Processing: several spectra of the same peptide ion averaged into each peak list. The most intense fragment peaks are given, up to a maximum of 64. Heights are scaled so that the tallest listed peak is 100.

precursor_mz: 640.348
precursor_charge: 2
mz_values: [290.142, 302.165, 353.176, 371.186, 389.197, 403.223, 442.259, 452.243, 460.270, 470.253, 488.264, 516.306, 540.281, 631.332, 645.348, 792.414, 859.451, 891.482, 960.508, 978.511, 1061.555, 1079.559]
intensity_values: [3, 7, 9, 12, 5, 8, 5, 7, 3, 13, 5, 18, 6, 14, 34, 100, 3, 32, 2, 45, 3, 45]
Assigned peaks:
290.14 → y2
403.22 → y3
516.31 → y4
645.35 → y5
792.41 → y6
891.48 → y7
978.51 → y8
1079.56 → y9
540.28 → y9^2
302.17 → b3
389.20 → b4
488.26 → b5
960.51 → y8-H2O
1061.56 → y9-H2O
371.19 → b4-H2O
470.25 → b5-H2O
859.45 → b8-H2O
460.27 → a5
631.33 → prec-H2O^2
Leading candidate: SLTSVFEIIDR
ID confidence: secure
Next best: -
Calculated mass: 1278.6820 Da | Matched intensity: 95%

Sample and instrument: The biological source of the sample is Zea mays. These are CID spectra.